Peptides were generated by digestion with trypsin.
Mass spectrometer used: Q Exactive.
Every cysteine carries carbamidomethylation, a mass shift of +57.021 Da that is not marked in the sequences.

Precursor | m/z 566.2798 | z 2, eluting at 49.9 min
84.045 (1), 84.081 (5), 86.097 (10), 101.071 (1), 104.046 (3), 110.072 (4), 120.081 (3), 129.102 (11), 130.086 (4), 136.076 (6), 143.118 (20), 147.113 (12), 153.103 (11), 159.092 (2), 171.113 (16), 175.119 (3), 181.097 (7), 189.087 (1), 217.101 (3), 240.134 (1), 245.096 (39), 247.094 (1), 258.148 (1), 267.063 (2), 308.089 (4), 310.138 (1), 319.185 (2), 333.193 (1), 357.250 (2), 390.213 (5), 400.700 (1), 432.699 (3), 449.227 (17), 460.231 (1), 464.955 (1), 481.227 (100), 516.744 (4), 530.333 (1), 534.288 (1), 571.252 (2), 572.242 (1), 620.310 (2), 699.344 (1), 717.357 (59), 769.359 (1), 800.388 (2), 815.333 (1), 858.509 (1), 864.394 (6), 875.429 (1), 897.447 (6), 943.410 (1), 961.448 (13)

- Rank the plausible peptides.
  VAPM(ox)PTEGWK 0.99

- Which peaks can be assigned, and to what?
  y8(2+)	481.23
y6	717.36
internal PM(ox)	245.10
a2	143.12
y8-CH4SO(2+)	449.23
b2	171.11
y8	961.45
y1	147.11
y1-H2O	129.10
b2-H2O	153.10
y8-CH4SO	897.45
y7	864.39
y3	390.21
imm(K-NH3)	84.08
y1-NH3	130.09
y9(2+)	516.74
internal PM(ox)-CO	217.10
y7(2+)	432.70
imm(W)	159.09
y5	620.31
internal PTEGW	571.25
imm(E-H2O)	84.05
y7-CH4SO(2+)	400.70
y6-H2O	699.34
y2	333.19
internal PM(ox)PTE	572.24

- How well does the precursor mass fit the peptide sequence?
  Theory gives m/z 566.2788; the error is then +1.8 ppm.

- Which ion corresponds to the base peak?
  At m/z 481.227: y8(2+), corresponding to the last 8 residues (PMPTEGWK), charge 2+.

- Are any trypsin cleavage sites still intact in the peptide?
  The peptide contains none.

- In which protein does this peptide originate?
  Protein to be involved in spindle matrix formation (A0A4D5RP77, Ixodes scapularis), residues 346 to 355.